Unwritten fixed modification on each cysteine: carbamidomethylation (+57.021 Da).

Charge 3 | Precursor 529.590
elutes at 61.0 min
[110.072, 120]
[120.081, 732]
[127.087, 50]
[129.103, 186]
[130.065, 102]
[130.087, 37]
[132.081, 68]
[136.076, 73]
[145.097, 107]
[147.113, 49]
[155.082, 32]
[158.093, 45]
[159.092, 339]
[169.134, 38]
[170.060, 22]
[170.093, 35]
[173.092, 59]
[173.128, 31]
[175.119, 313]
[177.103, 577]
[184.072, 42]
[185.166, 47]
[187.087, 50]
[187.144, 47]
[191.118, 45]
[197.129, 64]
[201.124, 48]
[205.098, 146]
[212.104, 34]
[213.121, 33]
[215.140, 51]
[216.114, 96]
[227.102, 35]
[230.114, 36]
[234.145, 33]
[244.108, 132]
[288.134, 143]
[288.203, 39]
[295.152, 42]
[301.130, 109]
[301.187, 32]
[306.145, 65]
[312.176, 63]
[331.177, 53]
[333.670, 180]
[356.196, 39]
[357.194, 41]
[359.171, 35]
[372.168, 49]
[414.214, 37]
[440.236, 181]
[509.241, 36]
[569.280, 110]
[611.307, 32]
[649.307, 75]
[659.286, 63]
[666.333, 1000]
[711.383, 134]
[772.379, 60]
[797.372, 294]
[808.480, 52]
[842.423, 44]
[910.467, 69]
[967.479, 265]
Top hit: GFTAGWGLMPEQHR [99%]
Modified residues: none; Chemical formula: C71H103N21O19S; Calculated mass: 1585.7460 Da; Matched intensity: 77%; Backbone bonds with an ion: 9 of 13; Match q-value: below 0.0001; Protein match: C3/C5 convertase (DPMN_149684, A0A9D4J5J2); Species: Dreissena polymorpha; Neutral mass: 1585.748 Da; Residues whose order the peaks leave open: G1-F2, A4-W6, G7-L8
Fragment matches:
[110.072, 120] (imm. H)
[120.081, 732] (imm. F)
[127.087, 50] (?)
[129.103, 186] (?)
[130.065, 102] (?)
[130.087, 37] (?)
[132.081, 68] (?)
[136.076, 73] (?)
[145.097, 107] (int. TA-CO)
[147.113, 49] (?)
[155.082, 32] (int. TA-H2O)
[158.093, 45] (y1-NH3)
[159.092, 339] (imm. W)
[169.134, 38] (?)
[170.060, 22] (?)
[170.093, 35] (?)
[173.092, 59] (int. TA)
[173.128, 31] (?)
[175.119, 313] (y1)
[177.103, 577] (a2)
[184.072, 42] (?)
[185.166, 47] (?)
[187.087, 50] (b2-H2O)
[187.144, 47] (?)
[191.118, 45] (?)
[197.129, 64] (?)
[201.124, 48] (?)
[205.098, 146] (b2)
[212.104, 34] (int. TAG-H2O)
[213.121, 33] (?)
[215.140, 51] (?)
[216.114, 96] (int. GW-CO)
[227.102, 35] (int. PE)
[230.114, 36] (int. TAG)
[234.145, 33] (?)
[244.108, 132] (int. GW)
[288.134, 143] (b3-H2O)
[288.203, 39] (?)
[295.152, 42] (y2-NH3)
[301.130, 109] (int. GWG)
[301.187, 32] (?)
[306.145, 65] (b3)
[312.176, 63] (y2)
[331.177, 53] (?)
[333.670, 180] (y5^2+)
[356.196, 39] (?)
[357.194, 41] (int. WGL)
[359.171, 35] (b4-H2O)
[372.168, 49] (int. AGWG)
[414.214, 37] (int. GWGL)
[440.236, 181] (y3)
[509.241, 36] (?)
[569.280, 110] (y4)
[611.307, 32] (?)
[649.307, 75] (y5-NH3)
[659.286, 63] (?)
[666.333, 1000] (y5)
[711.383, 134] (?)
[772.379, 60] (b8-H2O)
[797.372, 294] (y6)
[808.480, 52] (?)
[842.423, 44] (?)
[910.467, 69] (?)
[967.479, 265] (y8)

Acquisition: Material from Dreissena polymorpha was analysed. The protease here was trypsin. Instrument = Q Exactive.